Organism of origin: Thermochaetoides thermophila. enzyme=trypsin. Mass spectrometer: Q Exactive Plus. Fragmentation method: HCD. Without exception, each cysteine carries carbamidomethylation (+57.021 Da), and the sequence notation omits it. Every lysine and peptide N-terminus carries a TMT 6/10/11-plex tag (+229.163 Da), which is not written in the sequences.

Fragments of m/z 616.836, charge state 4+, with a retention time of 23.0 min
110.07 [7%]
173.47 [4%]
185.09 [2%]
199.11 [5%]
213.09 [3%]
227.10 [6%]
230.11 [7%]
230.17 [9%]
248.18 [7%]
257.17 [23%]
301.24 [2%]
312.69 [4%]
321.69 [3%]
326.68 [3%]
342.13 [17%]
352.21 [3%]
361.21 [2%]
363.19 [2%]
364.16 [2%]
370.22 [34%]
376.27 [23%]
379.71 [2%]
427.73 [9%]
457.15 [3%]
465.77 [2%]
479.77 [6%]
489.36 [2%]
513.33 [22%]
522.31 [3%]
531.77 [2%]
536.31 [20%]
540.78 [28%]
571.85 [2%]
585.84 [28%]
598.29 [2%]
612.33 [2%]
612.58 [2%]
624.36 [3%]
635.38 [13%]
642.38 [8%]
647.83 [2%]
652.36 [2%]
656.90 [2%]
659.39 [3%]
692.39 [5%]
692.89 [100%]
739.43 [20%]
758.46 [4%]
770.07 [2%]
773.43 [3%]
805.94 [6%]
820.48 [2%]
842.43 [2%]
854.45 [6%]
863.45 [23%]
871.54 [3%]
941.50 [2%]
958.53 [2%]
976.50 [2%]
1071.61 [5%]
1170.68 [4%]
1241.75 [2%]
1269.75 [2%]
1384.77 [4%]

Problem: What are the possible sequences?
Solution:
  GRWETVLVVDPEDPEHK (99%)

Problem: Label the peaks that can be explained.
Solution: 110.07 H immonium; 185.09 internal DP-CO; 199.11 internal PE-CO; 213.09 internal DP; 227.10 internal PE; 230.17 cleaved tag; 257.17 y2++; 312.69 y3-H2O++; 321.69 y3++; 342.13 internal DPE; 361.21 y4-H2O++; 364.16 internal PEH; 370.22 y4++; 376.27 y1; 379.71 b4++; 427.73 y5++; 457.15 internal DPED; 479.77 b6++; 513.33 y2; 531.77 y7-H2O++; 536.31 b7++; 540.78 y7++; 585.84 b8++; 598.29 y8++; 612.33 p-H2O++++; 612.58 p-NH3++++; 624.36 y3-H2O; 635.38 b9++; 642.38 y3; 647.83 y9++; 692.89 b10++; 739.43 y4; 805.94 b12++; 842.43 b5-NH3; 854.45 y5; 863.45 b13++; 941.50 b6-NH3; 958.53 b6; 976.50 b15++; 1071.61 b7; 1170.68 b8; 1241.75 a9; 1269.75 b9; 1384.77 b10

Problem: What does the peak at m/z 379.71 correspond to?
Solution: The peak at m/z 379.71 is assigned to b4++, which represents the first 4 residues (GRWE), charge 2+.

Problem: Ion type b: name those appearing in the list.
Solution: b4, b6, b7, b8, b9, b10, b12, b13 and b15.

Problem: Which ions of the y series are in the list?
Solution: y1, y2, y3, y4, y5, y7, y8 and y9.